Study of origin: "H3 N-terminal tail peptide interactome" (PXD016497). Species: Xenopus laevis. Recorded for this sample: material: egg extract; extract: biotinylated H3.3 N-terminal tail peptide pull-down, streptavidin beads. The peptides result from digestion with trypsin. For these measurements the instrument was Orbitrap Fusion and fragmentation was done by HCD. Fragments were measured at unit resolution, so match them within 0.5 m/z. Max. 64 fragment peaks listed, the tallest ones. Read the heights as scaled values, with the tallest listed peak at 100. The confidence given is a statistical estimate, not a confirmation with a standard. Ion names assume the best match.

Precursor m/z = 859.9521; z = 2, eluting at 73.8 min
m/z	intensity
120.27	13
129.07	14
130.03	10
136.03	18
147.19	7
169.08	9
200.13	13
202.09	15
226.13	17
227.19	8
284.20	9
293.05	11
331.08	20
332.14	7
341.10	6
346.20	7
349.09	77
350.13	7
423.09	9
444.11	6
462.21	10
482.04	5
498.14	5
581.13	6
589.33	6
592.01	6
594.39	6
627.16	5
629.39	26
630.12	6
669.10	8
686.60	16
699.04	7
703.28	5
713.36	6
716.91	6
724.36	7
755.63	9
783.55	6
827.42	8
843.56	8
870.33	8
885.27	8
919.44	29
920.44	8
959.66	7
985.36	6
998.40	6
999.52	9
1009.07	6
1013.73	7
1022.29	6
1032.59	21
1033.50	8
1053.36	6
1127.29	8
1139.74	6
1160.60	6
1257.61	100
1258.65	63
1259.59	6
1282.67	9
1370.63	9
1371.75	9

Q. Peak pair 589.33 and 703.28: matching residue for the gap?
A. The residue mass of asparagine (N) is 114.04, which matches the gap of 113.95.

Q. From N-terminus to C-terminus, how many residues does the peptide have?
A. It has 15 residues.

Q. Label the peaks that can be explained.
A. 147.19: y_1+ +K, 589.33: y_5+, 703.28: y_6+ +N, 919.44: y_8+ +SE, 1032.59: y_9+ +I, 1160.60: y_10+ +Q, 1257.61: y_11+ +P, 629.39: y_11++, 1370.63: y_12+ +L, 202.09: b_2+ +NS, 349.09: b_3+ +F, 462.21: b_4+ +L, 129.07: y_1-H2O+, 331.08: b_3-H2O+, 444.11: b_4-H2O+, 870.33: b_8-NH3+, 998.40: b_9-H2O+, 999.52: b_9-NH3+, 350.13: b_3+ isotope, 920.44: y_8+ isotope, 1033.50: y_9+ isotope, 1258.65: y_11+ isotope, 1371.75: y_12+ isotope

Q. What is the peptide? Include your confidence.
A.
#1 NSFLPQISENSEILK [99%]

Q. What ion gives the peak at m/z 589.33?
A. m/z 589.33 is assigned as y_5+, that is, the last 5 residues (SEILK), charge 1+.

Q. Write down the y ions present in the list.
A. y1, y5, y6, y8, y9, y10, y11 and y12.